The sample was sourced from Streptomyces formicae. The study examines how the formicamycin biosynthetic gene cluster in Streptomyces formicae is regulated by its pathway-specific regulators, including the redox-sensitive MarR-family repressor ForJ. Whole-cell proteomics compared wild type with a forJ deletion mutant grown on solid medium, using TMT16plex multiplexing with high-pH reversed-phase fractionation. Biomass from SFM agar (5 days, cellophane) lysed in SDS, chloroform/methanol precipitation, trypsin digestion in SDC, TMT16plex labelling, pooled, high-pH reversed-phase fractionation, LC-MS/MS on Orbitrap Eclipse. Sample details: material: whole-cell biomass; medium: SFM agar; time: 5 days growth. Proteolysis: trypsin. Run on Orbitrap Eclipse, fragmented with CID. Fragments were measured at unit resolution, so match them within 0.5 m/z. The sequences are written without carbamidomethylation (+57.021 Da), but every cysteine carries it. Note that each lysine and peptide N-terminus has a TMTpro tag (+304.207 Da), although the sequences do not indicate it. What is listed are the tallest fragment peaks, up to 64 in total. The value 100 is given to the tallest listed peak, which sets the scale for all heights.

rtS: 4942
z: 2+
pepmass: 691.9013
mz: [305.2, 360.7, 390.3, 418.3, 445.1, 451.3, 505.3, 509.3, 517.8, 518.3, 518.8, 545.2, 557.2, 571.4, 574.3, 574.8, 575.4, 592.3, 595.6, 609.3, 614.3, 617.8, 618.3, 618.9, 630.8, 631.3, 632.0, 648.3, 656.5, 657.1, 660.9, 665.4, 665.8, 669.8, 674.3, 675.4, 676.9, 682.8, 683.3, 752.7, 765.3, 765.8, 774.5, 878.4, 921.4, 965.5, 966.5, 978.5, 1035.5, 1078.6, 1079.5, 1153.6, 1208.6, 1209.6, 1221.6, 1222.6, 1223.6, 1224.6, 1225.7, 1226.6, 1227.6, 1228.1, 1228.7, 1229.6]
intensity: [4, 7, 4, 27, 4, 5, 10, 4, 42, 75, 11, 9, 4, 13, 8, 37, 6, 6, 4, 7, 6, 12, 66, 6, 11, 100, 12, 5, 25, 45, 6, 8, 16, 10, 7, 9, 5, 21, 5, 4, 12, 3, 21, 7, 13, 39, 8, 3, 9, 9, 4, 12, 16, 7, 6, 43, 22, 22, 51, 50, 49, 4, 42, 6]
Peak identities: 618.3: b3, 965.5: y9, 418.3: b1, 774.5: b5, 682.8: parent-H2O²⁺, 1208.6: b9, 921.4: b6, 765.3: y7, 505.3: b2, 675.4: b4, 966.5: y9 iso1, 878.4: y8, 1209.6: b9 iso1, 609.3: y5, 592.3: y5-NH3, 390.3: a1, 305.2: y5²⁺, 445.1: y4-NH3, 978.5: b7
Candidates, best first: {"LSLGVFGTER": "99%"}
Mods: only the fixed ones
Molecular formula: C56[13C]7H104N14[15N]2O18
Calculated monoisotopic mass: 1381.7890 Da
Error: -0.7 ppm
Share of listed intensity explained: 25%
Protein: Phytoene synthase (KY5_7134, A0A291QKQ7)
Location: 152-161
Precursor neutral mass: 1381.788 Da
Order not shown by the fragments: T8-E9